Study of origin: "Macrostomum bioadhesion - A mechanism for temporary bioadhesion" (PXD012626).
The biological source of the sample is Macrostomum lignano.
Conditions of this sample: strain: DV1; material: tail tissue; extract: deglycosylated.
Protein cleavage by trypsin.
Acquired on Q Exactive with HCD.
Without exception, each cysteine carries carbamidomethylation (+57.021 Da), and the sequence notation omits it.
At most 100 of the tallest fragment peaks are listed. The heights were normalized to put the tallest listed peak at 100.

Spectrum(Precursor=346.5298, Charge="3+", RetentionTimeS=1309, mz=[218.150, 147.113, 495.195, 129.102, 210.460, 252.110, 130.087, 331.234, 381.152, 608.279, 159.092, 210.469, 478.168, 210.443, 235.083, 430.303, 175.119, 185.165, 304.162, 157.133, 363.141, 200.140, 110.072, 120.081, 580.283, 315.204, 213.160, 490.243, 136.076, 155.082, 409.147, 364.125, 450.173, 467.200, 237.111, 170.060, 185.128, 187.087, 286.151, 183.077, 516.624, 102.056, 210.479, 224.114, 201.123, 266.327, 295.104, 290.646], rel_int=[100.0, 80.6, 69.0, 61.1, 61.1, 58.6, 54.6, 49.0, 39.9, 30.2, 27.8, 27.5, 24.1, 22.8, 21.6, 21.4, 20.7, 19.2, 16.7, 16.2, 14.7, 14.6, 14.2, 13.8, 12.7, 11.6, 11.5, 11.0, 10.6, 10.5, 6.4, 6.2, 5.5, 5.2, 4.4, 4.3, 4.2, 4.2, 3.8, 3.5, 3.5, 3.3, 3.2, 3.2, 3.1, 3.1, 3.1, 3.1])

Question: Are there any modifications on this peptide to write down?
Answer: Nope.

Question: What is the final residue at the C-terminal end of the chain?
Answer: Lysine, written K.

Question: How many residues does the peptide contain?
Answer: The peptide is 9 residues long.

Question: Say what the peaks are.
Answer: 102.056 imm E; 110.072 imm H; 129.102 y1-H2O; 130.087 y1-NH3; 147.113 y1; 157.133 internal-IA-CO; 185.128 internal-IA; 185.165 internal-IV-CO; 200.140 y2-H2O; 201.123 y2-NH3; 213.160 internal-IV; 218.150 y2; 224.114 a2; 235.083 b2-NH3; 252.110 b2; 331.234 y3; 363.141 b3-H2O; 364.125 b3-NH3; 381.152 b3; 430.303 y4; 467.200 a4; 478.168 b4-NH3; 495.195 b4; 580.283 a5; 608.279 b5

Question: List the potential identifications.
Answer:
1) NHENIVIAK, 99%

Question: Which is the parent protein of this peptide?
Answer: Protein disulfide-isomerase (A0A1I8HRX2), residues 417 to 425; number of other genes with the same peptide: 1.

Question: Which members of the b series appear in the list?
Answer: b2, b3, b4 and b5.